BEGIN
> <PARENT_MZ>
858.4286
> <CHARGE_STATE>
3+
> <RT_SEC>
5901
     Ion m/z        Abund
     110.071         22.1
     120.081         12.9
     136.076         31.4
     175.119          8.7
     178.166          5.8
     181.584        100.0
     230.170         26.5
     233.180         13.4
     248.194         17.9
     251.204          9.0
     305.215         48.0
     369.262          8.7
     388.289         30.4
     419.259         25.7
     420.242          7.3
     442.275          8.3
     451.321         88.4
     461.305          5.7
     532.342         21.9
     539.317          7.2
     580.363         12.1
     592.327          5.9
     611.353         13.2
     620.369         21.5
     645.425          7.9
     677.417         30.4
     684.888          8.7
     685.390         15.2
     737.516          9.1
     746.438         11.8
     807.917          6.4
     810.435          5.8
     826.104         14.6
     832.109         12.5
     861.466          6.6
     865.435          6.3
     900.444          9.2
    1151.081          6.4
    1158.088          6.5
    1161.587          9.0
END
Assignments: 451.321 y1; 580.363 y2; 677.417 y3; 737.516 b1; 369.262 b1^2; 620.369 b5^2; 684.888 b6^2; 807.917 b8^2; 865.435 b9^2; 746.438 y4-H3PO4; 861.466 y5-H3PO4; 305.215 tag ion
Call: [+304.2071]-K[+304.2071]LEMEEMDDS[+79.9663]PEK[+304.2071]
Confidence: 99%
Modified residues: a TMTpro tag on the N-terminus, a TMTpro tag on K1, phosphorylation on S10 and a TMTpro tag on K13; Precursor error: +0.6 ppm; Cleavages seen: 8 of 12; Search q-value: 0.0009; Organism: Plasmodium falciparum; Observed mass: 2572.264 Da

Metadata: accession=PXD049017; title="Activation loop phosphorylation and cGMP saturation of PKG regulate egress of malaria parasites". Species: Plasmodium falciparum 3D7. Proteolysis: trypsin. MS/MS on Orbitrap Eclipse, fragmentation by HCD.